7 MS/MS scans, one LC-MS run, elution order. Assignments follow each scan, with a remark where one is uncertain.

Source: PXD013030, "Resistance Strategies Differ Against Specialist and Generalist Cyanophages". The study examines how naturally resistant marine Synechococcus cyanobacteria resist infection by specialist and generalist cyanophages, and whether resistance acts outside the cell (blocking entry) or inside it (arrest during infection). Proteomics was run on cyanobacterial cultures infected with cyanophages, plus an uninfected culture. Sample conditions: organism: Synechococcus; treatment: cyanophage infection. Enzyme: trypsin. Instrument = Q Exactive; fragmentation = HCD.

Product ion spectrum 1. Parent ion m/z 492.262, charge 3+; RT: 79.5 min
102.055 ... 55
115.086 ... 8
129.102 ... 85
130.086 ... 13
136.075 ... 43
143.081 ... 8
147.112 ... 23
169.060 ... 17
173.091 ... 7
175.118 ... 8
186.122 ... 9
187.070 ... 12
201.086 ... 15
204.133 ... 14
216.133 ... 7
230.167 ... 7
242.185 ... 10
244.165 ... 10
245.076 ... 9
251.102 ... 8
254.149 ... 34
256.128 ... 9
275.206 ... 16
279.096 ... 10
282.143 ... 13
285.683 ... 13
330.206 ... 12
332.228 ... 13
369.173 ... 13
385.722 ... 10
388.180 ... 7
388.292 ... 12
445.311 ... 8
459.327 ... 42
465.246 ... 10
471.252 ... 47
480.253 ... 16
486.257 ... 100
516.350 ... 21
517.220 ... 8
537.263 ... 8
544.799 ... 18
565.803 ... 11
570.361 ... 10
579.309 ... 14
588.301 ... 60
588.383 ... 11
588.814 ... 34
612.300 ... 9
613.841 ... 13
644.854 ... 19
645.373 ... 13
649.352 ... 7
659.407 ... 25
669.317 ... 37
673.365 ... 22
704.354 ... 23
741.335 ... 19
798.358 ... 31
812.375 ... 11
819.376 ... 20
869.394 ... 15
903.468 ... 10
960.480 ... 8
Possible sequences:
1) EGISK[+57.0215]DEAEALKK (prob. 0.70)
2) EGISKDE[+57.0215]AEALKK (prob. 0.10)
3) EGISKD[+57.0215]EAEALKK (prob. 0.10)
Localization is not certain.
Observed mass: 1473.764 Da
Interpreted peaks (top candidate): 102.055 a1; 129.102 y1-H2O; 130.086 y1-NH3; 147.112 y1; 169.060 b2-H2O; 173.091 EA-CO internal; 187.070 b2; 201.086 EA internal; 230.167 y4 2+; 242.185 LK internal; 245.076 DE internal; 275.206 y2; 282.143 b3-H2O; 285.683 y5-H2O 2+; 330.206 y6 2+; 369.173 b4-H2O; 385.722 y7-H2O 2+; 388.180 SK[+57.0215]D internal; 388.292 y3; 459.327 y4; 486.257 prec-H2O 3+; 517.220 SK[+57.0215]DE internal; 544.799 y9 2+; 570.361 y5-H2O; 579.309 y10-H2O 2+; 644.854 y11 2+; 659.407 y6; 669.317 b6-H2O; 673.365 y12 2+; 798.358 b7-H2O; 869.394 b8-H2O; 903.468 y8

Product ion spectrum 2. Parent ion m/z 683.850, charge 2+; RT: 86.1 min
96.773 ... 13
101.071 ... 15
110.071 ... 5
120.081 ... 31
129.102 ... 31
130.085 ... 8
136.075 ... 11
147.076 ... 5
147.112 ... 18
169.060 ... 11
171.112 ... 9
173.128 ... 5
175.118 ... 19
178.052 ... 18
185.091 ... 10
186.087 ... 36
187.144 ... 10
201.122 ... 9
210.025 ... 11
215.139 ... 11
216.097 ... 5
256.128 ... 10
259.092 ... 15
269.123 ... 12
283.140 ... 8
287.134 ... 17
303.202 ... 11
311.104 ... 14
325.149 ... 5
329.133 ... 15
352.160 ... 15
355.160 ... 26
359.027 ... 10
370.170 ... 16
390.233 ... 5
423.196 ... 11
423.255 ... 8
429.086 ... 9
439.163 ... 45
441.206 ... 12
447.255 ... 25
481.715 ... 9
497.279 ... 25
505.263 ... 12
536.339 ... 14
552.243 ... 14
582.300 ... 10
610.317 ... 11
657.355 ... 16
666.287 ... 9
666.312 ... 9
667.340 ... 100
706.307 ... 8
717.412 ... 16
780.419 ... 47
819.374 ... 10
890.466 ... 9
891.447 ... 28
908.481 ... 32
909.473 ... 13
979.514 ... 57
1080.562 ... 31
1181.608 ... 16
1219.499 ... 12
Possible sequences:
1) ANTTAQIGYGSK[+27.9949]K (prob. 0.90)
Observed mass: 1365.685 Da; Stretches of unproven order: A1-N2
Interpreted peaks: 101.071 imm Q; 129.102 y1-H2O; 130.085 y1-NH3; 136.075 imm Y; 147.112 y1; 169.060 b2-NH3; 171.112 IG internal; 186.087 b2; 216.097 NT internal; 269.123 b3-H2O; 287.134 b3; 303.202 y2; 370.170 b4-H2O; 390.233 y3; 441.206 b5-H2O; 447.255 y4; 582.300 y11-H2O 2+; 610.317 y5; 667.340 y6; 780.419 y7; 890.466 y8-H2O; 891.447 y8-NH3; 908.481 y8; 979.514 y9; 1080.562 y10; 1181.608 y11

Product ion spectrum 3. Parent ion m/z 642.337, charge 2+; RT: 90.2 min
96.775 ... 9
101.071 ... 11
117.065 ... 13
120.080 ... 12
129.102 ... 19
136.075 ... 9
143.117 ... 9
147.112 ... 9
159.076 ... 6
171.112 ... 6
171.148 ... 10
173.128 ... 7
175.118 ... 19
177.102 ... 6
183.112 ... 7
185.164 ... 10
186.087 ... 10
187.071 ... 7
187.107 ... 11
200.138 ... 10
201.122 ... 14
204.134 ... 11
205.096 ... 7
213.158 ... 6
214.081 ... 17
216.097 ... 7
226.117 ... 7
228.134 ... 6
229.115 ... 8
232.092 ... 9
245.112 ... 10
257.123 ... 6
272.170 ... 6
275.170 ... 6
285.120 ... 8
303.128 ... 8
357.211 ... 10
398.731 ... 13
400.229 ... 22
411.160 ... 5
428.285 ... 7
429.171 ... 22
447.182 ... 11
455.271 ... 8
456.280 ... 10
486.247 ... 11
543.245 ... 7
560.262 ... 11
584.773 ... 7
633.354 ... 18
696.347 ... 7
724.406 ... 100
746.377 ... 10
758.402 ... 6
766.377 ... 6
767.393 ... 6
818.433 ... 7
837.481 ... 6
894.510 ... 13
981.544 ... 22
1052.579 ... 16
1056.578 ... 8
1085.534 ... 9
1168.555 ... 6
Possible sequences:
1) [+57.0215]-SSASGLPVQPQR (prob. 0.70)
Observed mass: 1282.659 Da
Interpreted peaks: 101.071 imm Q; 117.065 a1; 143.117 GL-CO internal; 159.076 SA internal; 171.112 GL internal; 175.118 y1; 200.138 VQ-CO internal; 214.081 b2-H2O; 216.097 ASG internal; 226.117 QP internal; 228.134 VQ internal; 232.092 b2; 285.120 b3-H2O; 303.128 b3; 400.229 y3; 429.171 b5-H2O; 447.182 b5; 560.262 b6; 724.406 y6; 837.481 y7; 894.510 y8; 981.544 y9; 1052.579 y10

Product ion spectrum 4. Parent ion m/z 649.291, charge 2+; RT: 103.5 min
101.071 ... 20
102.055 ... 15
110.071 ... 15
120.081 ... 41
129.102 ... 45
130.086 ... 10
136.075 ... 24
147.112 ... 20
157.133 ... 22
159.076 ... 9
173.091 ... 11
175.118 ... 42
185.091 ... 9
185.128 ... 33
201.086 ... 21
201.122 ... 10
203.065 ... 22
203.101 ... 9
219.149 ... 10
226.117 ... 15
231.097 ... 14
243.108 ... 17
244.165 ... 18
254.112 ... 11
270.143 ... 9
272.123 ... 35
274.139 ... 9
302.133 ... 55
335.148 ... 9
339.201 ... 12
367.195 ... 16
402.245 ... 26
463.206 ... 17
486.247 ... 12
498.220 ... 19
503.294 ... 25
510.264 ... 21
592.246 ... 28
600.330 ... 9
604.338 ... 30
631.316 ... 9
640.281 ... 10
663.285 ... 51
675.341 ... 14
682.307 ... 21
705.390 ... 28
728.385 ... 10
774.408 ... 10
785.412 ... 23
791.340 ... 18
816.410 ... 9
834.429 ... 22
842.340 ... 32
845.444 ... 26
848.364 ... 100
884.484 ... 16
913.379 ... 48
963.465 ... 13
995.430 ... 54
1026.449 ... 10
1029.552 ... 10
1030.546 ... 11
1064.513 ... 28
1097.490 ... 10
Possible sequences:
1) SDVFGQAEQC[+57.0215]R at M+1 (prob. 0.90)
Observed mass: 1296.567 Da (M+1 peak); Stretches of unproven order: S1-D2
Interpreted peaks: 101.071 imm Q; 102.055 imm E; 120.081 imm F; 175.118 y1; 203.065 b2; 274.139 a3; 302.133 b3; 335.148 y2; 463.206 y3; 498.220 y8 2+; 592.246 y4; 663.285 y5; 791.340 y6; 848.364 y7; 995.430 y8

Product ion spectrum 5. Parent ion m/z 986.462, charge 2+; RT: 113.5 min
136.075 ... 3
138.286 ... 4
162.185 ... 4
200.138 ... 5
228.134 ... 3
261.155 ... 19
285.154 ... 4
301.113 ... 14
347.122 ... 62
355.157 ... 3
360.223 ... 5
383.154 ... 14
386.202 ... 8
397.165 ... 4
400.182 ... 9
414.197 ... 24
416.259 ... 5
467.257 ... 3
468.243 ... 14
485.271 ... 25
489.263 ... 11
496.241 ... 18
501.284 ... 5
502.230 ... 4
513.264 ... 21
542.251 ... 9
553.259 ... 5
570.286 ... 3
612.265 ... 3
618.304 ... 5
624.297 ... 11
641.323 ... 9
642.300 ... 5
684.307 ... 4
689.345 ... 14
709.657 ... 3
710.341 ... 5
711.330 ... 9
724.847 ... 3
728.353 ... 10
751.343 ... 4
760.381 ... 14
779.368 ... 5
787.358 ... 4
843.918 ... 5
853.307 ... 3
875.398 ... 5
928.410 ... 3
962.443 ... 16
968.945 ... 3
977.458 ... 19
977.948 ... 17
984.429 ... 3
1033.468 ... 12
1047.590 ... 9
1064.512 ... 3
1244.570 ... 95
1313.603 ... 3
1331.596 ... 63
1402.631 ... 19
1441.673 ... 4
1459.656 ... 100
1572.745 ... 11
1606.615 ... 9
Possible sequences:
1) VN[+0.9840]ANIGASPNASDAAEEVNK (prob. 0.60)
2) VNAN[+0.9840]IGASPNASDAAEEVNK (prob. 0.40)
Localization is not certain.
Observed mass: 1970.909 Da
Interpreted peaks (top candidate): 200.138 NI-CO internal; 228.134 NI internal; 261.155 y2; 285.154 NIG internal; 301.113 N[+0.9840]AN internal; 360.223 y3; 383.154 b4-NH3; 400.182 b4; 414.197 N[+0.9840]ANI internal; 485.271 a5; 489.263 y4; 496.241 b5-NH3; 513.264 b5; 553.259 b6-NH3; 570.286 b6; 618.304 y5; 624.297 b7-NH3; 641.323 b7; 689.345 y6; 710.341 b8-H2O; 711.330 b8-NH3; 728.353 b8; 760.381 y7; 875.398 y8; 928.410 y19-NH3 2+; 962.443 y9; 977.458 prec-H2O 2+; 977.948 prec-NH3 2+; 1033.468 y10; 1244.570 y12; 1313.603 y13-H2O; 1331.596 y13; 1402.631 y14; 1459.656 y15; 1572.745 y16

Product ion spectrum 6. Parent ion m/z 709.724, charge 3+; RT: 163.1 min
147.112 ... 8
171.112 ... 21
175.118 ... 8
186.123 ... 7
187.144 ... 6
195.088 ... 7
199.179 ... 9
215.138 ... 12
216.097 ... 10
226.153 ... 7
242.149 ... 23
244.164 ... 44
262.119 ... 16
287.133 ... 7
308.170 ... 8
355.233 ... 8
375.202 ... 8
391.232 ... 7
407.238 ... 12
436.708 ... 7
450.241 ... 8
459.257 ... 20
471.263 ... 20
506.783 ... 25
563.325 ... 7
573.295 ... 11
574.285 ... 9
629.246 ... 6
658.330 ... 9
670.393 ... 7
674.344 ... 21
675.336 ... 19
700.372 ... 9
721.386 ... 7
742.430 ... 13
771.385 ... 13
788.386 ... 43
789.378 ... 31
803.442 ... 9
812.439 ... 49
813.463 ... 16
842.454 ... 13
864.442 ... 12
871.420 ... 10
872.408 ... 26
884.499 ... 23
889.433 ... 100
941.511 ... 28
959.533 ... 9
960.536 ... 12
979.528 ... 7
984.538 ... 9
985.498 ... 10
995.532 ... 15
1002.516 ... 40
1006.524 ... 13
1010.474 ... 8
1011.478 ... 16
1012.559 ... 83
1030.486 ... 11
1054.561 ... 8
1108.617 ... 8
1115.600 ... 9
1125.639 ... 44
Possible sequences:
1) AVAIMK[+57.0215]AAAGALITNTNSQPK (prob. 0.60)
2) AVAIM[+57.0215]KAAAGALITNTNSQPK (prob. 0.15)
Localization is not certain.
Observed mass: 2126.150 Da
Interpreted peaks (top candidate): 147.112 y1; 171.112 b2; 187.144 IT-CO internal; 215.138 IT internal; 216.097 TN internal; 226.153 y2-H2O; 242.149 b3; 244.164 y2; 355.233 b4; 407.238 b8 2+; 436.708 y8-NH3 2+; 459.257 y4; 471.263 b10 2+; 506.783 b11 2+; 563.325 b12 2+; 573.295 y5; 670.393 b14 2+; 674.344 y6; 742.430 b7; 788.386 y7; 812.439 y16-H2O 2+; 813.463 b8; 871.420 y8-H2O; 872.408 y8-NH3; 884.499 b9; 889.433 y8; 941.511 b10; 985.498 y9-NH3; 995.532 b11-NH3; 1002.516 y9; 1012.559 b11; 1108.617 b12-NH3; 1115.600 y10; 1125.639 b12

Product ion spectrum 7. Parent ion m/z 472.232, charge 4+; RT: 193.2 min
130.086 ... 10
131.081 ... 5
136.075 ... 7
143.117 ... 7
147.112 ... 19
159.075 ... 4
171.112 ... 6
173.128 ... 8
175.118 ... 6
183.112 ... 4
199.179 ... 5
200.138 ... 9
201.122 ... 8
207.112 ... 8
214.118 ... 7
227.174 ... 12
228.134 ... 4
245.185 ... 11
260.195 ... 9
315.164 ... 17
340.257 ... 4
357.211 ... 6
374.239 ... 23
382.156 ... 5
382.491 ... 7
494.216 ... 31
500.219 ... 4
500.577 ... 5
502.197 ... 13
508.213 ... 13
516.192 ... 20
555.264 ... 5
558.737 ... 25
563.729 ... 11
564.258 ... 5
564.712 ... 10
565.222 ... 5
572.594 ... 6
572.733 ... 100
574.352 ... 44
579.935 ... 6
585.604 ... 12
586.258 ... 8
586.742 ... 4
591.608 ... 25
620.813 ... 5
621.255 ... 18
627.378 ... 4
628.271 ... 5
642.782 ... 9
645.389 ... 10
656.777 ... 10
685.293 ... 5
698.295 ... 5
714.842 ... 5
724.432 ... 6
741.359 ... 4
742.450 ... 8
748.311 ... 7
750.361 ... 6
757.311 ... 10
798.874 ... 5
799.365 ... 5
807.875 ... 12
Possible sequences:
1) LGTDAGMLAFEPATVNIK and a calcium ion in place of two protons (+37.947 Da), position not fixed by the fragments (prob. 0.90)
Observed mass: 1884.899 Da
Interpreted peaks: 130.086 y1-NH3; 143.117 a2; 147.112 y1; 171.112 b2; 260.195 y2; 315.164 TVN internal; 357.211 y3-NH3; 374.239 y3; 555.264 y10-H2O 2+; 574.352 y5; 620.813 y11 2+; 627.378 y6-H2O; 628.271 b7-H2O; 645.389 y6; 714.842 y13 2+; 724.432 y7-H2O; 741.359 b8-H2O; 750.361 y14 2+; 798.874 y15-H2O 2+; 799.365 y15-NH3 2+; 807.875 y15 2+